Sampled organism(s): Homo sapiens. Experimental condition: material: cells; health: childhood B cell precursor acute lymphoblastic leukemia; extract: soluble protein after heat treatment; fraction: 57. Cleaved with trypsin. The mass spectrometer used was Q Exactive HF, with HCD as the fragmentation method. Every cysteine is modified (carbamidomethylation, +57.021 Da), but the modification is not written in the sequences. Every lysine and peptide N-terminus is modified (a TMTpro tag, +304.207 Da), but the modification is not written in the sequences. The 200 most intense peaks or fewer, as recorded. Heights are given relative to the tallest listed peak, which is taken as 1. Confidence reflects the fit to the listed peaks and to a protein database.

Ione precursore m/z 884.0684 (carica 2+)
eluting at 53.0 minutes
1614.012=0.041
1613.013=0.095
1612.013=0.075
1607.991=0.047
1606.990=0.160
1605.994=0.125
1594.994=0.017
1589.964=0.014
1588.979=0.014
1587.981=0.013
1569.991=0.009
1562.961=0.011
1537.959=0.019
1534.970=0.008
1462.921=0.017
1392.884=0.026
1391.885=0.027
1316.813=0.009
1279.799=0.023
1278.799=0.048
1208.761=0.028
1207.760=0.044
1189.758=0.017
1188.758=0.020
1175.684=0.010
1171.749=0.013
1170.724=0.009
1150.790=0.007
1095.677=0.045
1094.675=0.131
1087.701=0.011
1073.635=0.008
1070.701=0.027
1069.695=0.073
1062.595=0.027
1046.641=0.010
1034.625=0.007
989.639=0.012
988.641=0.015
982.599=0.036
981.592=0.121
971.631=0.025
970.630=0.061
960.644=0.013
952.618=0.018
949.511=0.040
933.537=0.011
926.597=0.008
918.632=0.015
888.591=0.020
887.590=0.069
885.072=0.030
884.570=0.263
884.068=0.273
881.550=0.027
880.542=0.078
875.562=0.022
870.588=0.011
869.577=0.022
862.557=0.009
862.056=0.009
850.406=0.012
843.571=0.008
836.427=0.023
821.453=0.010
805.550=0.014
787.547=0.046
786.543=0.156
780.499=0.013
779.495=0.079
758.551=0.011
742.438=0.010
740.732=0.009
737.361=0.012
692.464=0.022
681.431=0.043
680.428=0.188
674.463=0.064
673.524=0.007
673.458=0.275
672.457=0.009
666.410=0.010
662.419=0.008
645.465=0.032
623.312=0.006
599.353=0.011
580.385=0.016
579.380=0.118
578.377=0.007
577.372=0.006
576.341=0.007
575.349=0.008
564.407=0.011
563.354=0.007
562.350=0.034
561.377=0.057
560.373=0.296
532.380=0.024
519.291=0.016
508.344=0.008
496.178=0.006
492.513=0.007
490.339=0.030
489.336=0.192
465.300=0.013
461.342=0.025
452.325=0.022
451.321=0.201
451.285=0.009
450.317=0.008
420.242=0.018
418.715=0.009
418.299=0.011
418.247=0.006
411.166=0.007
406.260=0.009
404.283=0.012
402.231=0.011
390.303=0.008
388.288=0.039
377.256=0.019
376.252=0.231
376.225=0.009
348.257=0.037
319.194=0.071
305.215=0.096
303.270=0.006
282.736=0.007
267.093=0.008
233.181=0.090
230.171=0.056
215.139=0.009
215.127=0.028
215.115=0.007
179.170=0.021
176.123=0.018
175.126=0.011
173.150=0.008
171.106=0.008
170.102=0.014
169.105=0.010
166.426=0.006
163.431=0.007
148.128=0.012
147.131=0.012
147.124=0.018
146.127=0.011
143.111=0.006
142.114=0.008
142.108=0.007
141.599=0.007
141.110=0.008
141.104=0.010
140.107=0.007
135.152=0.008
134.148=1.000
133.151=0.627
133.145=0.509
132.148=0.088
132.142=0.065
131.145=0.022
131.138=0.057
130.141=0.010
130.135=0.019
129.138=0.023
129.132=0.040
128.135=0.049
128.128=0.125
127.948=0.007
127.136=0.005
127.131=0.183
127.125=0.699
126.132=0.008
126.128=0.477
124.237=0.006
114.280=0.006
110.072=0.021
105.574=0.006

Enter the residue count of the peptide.
11 amino acid residues.

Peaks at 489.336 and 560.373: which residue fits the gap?
The separation is 71.037, consistent with alanine (A) at residue mass 71.037.

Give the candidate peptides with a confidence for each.
1) ALAILTTVTQK	0.99

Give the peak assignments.
126.128 reporter ion, 126.132 reporter ion, 127.125 reporter ion, 127.131 reporter ion, 127.136 reporter ion, 128.128 reporter ion, 128.135 reporter ion, 129.132 reporter ion, 129.138 reporter ion, 130.135 reporter ion, 130.141 reporter ion, 131.138 reporter ion, 131.145 reporter ion, 132.142 reporter ion, 132.148 reporter ion, 133.145 reporter ion, 133.151 reporter ion, 134.148 reporter ion, 135.152 reporter ion, 215.139 internal-LT, 305.215 tag ion, 348.257 a1, 376.252 b1, 377.256 b1 iso1, 451.321 y1, 452.325 y1 iso1, 461.342 a2, 489.336 b2, 490.339 b2 iso1, 532.380 a3, 560.373 b3, 561.377 b3 iso1, 562.350 y2-17, 563.354 y2-17 iso1, 579.380 y2, 580.385 y2 iso1, 645.465 a4, 662.419 y3-18, 673.458 b4, 674.463 b4 iso1, 680.428 y3, 681.431 y3 iso1, 758.551 a5, 779.495 y4, 780.499 y4 iso1, 786.543 b5, 787.547 b5 iso1, 869.577 b6-18, 870.588 b6-18 iso1, 875.562 p-17^2+, 880.542 y5, 881.550 y5 iso1, 884.068 p^2+, 884.570 p^2+ iso1, 885.072 p^2+ iso2, 887.590 b6, 888.591 b6 iso1, 960.644 a7, 970.630 b7-18, 971.631 b7-18 iso1, 981.592 y6, 982.599 y6 iso1, 988.641 b7, 989.639 b7 iso1, 1069.695 b8-18, 1070.701 b8-18 iso1, 1087.701 b8, 1094.675 y7, 1095.677 y7 iso1, 1188.758 b9, 1189.758 b9 iso1, 1207.760 y8, 1208.761 y8 iso1, 1278.799 y9, 1279.799 y9 iso1, 1316.813 b10, 1391.885 y10, 1392.884 y10 iso1